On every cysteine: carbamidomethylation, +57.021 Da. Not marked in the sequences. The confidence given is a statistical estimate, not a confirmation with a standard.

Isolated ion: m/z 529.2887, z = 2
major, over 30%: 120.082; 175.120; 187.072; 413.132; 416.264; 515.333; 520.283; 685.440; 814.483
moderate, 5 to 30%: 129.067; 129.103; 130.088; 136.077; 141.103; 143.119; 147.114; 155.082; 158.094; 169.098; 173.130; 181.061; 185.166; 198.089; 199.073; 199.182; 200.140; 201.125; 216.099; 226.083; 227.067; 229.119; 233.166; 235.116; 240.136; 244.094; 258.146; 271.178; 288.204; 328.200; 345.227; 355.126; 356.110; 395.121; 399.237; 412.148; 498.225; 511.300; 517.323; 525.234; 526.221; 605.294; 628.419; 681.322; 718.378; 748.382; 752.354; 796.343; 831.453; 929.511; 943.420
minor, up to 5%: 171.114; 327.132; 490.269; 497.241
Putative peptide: QDEGLVAGIR [0.99]
PTMs: none; Theoretical neutral mass: 1056.5564 Da; Error: +6.1 ppm; Explained intensity: 62%; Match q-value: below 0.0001; Residues whose order the peaks leave open: none
Annotation: 129.067 is internal-AG; 143.119 is internal-GL-CO; 158.094 is y1-NH3+; 171.114 is internal-GL; 175.120 is y1+; 187.072 is internal-EG; 216.099 is a2+; 226.083 is b2-H2O+; 227.067 is b2-NH3+; 244.094 is b2+; 271.178 is y2-NH3+; 288.204 is y2+; 328.200 is y3-NH3+; 345.227 is y3+; 355.126 is b3-H2O+; 356.110 is b3-NH3+; 399.237 is y4-NH3+; 412.148 is b4-H2O+; 413.132 is b4-NH3+; 416.264 is y4+; 515.333 is y5+; 520.283 is p-H2O++; 525.234 is b5-H2O+; 526.221 is b5-NH3+; 628.419 is y6+; 685.440 is y7+; 814.483 is y8+; 929.511 is y9+

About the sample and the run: Organism of origin: Arabidopsis thaliana. Proteins were proteolysed with trypsin. Acquired on Q Exactive.